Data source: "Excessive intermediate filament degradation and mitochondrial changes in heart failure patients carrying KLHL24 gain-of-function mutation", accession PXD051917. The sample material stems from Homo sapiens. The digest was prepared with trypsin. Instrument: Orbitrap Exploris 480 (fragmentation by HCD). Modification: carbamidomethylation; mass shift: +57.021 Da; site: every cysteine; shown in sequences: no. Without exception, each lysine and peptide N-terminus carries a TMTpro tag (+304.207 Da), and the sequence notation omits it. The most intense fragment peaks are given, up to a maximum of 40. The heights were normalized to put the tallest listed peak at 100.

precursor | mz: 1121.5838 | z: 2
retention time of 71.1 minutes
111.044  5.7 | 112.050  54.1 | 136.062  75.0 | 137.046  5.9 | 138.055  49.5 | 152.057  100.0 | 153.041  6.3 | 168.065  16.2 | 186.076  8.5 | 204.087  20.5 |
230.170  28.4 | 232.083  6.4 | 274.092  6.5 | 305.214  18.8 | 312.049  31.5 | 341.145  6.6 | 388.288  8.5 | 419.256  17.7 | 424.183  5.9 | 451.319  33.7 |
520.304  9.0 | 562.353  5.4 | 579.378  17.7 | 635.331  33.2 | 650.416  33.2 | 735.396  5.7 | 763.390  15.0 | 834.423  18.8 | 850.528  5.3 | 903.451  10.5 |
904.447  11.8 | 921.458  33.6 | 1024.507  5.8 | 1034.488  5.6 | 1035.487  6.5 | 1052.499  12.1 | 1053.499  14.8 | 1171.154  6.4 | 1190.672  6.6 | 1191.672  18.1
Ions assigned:
- whole tag, 305.214
- internal-PEN, 341.145
- b1, 419.256
- y1, 451.319
- b2, 520.304
- y2-NH3, 562.353
- y2, 579.378
- b3, 635.331
- y3, 650.416
- a4, 735.396
- b4, 763.390
- b5, 834.423
- y5, 850.528
- b6-H2O, 903.451
- b6-H2O isotope, 904.447
- b6, 921.458
- a7, 1024.507
- b7-H2O, 1034.488
- b7-H2O isotope, 1035.487
- b7, 1052.499
- b7 isotope, 1053.499
- y8, 1190.672
Putative peptide: NTDQASMPENTVAQK
How sure: 0.99
Alternative assignments: none found
Chemical formula: C81[13C]14H158N22[15N]4O33S; Monoisotopic mass: 2241.1556 Da; Share of listed intensity explained: 42%; Source protein: Myosin-10 (MYH10, P35580); Position in protein: 366-380